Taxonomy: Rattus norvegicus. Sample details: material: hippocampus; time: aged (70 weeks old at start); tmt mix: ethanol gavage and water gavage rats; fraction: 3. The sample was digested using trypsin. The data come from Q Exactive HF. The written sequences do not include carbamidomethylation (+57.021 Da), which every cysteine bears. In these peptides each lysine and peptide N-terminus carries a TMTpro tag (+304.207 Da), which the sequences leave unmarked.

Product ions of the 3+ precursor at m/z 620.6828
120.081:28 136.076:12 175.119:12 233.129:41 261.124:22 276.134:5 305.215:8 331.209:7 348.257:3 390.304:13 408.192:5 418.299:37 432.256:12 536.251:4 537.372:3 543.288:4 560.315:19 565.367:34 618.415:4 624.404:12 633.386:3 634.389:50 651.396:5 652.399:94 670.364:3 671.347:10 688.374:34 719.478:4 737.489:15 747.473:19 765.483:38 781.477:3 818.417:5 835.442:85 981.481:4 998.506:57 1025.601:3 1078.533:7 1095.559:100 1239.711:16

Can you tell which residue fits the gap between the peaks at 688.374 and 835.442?
Observed 147.068, residue mass 147.068, matched to phenylalanine (F).

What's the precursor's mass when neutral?
A neutral mass of 1859.027 Da follows from (m/z − 1.00728) × 3.

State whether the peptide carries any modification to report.
None to report.

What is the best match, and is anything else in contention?
IFSIPYFQQTGVR - confident

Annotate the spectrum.
| m/z | ion |
|---|---|
| 120.081 | imm. F |
| 136.076 | imm. Y |
| 175.119 | y1 |
| 233.129 | internal PY-CO |
| 261.124 | internal PY |
| 276.134 | internal FQ |
| 305.215 | tag ion |
| 331.209 | y3 |
| 390.304 | a1 |
| 408.192 | internal PYF |
| 418.299 | b1 |
| 432.256 | y4 |
| 536.251 | internal PYFQ |
| 537.372 | a2 |
| 543.288 | y5-NH3 |
| 560.315 | y5 |
| 565.367 | b2 |
| 624.404 | a3 |
| 634.389 | b3-H2O |
| 652.399 | b3 |
| 670.364 | y6-H2O |
| 671.347 | y6-NH3 |
| 688.374 | y6 |
| 737.489 | a4 |
| 747.473 | b4-H2O |
| 765.483 | b4 |
| 818.417 | y7-NH3 |
| 835.442 | y7 |
| 981.481 | y8-NH3 |
| 998.506 | y8 |
| 1025.601 | b6 |
| 1078.533 | y9-NH3 |
| 1095.559 | y9 |

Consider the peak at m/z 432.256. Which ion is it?
The ion observed at m/z 432.256 is y4. It represents the last 4 residues (TGVR), charge 1+.